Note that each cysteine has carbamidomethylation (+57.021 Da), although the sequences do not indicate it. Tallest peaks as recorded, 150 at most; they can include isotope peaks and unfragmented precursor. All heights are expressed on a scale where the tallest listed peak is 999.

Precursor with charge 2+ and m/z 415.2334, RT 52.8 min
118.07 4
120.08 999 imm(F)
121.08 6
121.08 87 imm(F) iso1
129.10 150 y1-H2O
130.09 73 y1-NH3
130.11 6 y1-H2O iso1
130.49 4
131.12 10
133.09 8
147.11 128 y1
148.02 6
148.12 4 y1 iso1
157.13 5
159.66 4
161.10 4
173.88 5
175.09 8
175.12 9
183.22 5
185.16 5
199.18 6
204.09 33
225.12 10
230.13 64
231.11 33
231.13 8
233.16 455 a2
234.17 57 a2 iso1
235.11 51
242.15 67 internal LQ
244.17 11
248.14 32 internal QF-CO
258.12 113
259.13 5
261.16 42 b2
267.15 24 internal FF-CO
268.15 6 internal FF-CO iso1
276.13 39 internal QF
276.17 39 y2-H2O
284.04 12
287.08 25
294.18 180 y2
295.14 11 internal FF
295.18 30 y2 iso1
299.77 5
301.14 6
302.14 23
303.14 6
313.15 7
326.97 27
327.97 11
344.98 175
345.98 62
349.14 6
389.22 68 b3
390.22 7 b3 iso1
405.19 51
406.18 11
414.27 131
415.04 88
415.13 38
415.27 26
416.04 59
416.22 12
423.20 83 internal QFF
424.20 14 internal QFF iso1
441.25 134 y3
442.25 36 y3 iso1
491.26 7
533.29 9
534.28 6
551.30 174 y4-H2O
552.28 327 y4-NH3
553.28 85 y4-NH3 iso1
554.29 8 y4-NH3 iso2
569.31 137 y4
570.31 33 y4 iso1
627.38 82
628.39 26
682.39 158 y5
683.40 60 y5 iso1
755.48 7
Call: FLQFFK
Probability: 99%
Molecular formula: C44H60N8O8
Intensity explained: 74%
Neutral mass: 828.452 Da

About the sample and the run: Source species: Homo sapiens. Proteins were proteolysed with trypsin. The experiment used HCD for fragmentation.